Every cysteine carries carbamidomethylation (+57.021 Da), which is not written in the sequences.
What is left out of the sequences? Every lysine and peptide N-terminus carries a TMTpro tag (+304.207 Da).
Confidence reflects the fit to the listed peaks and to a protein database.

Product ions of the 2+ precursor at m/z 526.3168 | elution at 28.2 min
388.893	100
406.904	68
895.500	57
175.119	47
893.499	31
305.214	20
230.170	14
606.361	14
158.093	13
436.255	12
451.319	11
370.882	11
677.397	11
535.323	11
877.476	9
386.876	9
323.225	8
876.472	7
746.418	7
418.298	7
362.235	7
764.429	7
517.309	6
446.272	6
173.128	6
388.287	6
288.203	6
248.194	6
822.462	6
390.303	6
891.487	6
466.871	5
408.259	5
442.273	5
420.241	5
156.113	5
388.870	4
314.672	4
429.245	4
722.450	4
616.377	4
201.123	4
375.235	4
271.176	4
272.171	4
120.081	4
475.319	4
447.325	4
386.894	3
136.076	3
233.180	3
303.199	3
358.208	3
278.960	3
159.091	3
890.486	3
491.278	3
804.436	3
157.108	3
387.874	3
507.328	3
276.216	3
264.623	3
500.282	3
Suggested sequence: MVAASIR (0.99)
Molecular formula: C39[13C]7H83N11[15N]2O12S; Precursor error: +1.0 ppm; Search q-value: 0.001; Measured neutral mass: 1050.619 Da; Order taken from the database: none
Marked peaks: 175.119 y1, 305.214 cleaved tag, 606.361 b3, 158.093 y1-NH3, 436.255 b1, 677.397 b4, 535.323 b2, 746.418 b5-H2O, 764.429 b5, 517.309 y5, 446.272 y4, 288.203 y2, 408.259 a1, 429.245 y4-NH3, 616.377 y6, 375.235 y3, 271.176 y2-NH3, 358.208 y3-NH3, 157.108 y1-H2O, 507.328 a2, 500.282 y5-NH3

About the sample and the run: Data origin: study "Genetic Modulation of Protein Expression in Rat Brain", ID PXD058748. Biological source: Rattus norvegicus. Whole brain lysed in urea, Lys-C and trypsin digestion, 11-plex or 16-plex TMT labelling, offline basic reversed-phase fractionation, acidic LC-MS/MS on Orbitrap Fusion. The sample: material: whole brain. Proteolysis: trypsin. Peptides were fragmented with HCD and the spectra were recorded on Orbitrap Fusion.